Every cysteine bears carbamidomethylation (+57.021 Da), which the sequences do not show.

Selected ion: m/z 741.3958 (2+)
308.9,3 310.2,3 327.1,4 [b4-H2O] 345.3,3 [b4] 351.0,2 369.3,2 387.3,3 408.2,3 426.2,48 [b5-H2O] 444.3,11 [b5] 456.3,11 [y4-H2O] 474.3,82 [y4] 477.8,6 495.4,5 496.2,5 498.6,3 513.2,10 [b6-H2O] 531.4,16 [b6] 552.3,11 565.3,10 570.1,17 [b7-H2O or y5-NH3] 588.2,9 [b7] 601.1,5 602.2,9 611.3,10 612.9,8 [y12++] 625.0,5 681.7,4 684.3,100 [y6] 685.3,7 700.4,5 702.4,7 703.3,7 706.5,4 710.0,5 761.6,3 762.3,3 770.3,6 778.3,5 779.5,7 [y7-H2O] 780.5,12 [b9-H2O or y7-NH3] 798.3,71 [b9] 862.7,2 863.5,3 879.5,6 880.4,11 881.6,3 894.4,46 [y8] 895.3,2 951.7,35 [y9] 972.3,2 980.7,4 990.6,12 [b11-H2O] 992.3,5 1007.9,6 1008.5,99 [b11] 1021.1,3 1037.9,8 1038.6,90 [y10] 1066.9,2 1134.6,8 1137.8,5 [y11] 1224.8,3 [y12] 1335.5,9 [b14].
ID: (ac)-SGASVSGPIPLPTEK
Assignment confidence: very likely
Elemental formula: C65H108N16O23; Calculated mass: 1480.7773 Da; Precursor error: -0.2 ppm; Bonds covered: 8 of 14; Protein's organism: Bacillus subtilis; Precursor neutral mass: 1480.777 Da; Order not fixed by the main ion series: S1-A3, P8-I9, P10-L11, P12-E14

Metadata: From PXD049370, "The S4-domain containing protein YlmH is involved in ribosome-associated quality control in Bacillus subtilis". The sample was obtained from Bacillus subtilis subsp. subtilis str. 168. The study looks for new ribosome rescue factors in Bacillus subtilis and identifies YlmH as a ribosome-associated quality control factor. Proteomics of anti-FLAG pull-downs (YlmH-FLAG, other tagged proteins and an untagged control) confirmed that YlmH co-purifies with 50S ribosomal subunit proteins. Sample conditions: strain: 168; material: cells; medium: LB; extract: anti-FLAG affinity pull-down, in-gel tryptic digest. Proteins were proteolysed with trypsin. Data were collected on Q Exactive Plus. Fragment masses are of low resolution, good to about 0.5 m/z.